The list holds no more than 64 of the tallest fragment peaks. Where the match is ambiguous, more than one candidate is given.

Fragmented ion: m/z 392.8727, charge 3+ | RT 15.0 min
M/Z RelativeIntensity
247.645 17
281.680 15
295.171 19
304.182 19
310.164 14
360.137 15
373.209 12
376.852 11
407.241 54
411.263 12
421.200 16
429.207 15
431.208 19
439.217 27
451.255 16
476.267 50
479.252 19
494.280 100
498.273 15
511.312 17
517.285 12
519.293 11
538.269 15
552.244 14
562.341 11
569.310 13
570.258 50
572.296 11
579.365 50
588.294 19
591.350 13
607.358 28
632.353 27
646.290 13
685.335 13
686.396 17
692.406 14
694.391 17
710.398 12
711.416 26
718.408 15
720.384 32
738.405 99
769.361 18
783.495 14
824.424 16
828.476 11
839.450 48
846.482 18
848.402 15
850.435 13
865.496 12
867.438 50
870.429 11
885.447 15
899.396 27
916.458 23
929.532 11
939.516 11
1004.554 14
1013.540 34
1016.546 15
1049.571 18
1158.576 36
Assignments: 247.645: b4^2+ | 295.171: b5-18^2+ | 304.182: b5^2+ | 310.164: y2 | 407.241: b3 | 421.200: y3-18 | 439.217: y3 | 476.267: b4-18 | 494.280: b4 | 498.273: b8^2+ | 552.244: y4-18 | 570.258: y4 | 579.365: a5 | 607.358: b5 | 710.398: a6 | 720.384: b6-18 | 738.405: b6 | 839.450: a7 | 850.435: b7-17 | 867.438: b7
Candidates, best first:
  RIHSLMEKY | 99%
PTMs: none; Theoretical neutral mass: 1175.6121 Da; Error: -13.4 ppm; Share of listed intensity explained: 50%; Measured neutral mass: 1175.596 Da; Residues the ladder does not order: R1-H3

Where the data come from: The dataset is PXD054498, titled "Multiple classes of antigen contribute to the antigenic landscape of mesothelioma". Species of origin: Homo sapiens. No digest: the peptides were measured without adding a protease. The instrument was Bruker Daltonics timsTOF series.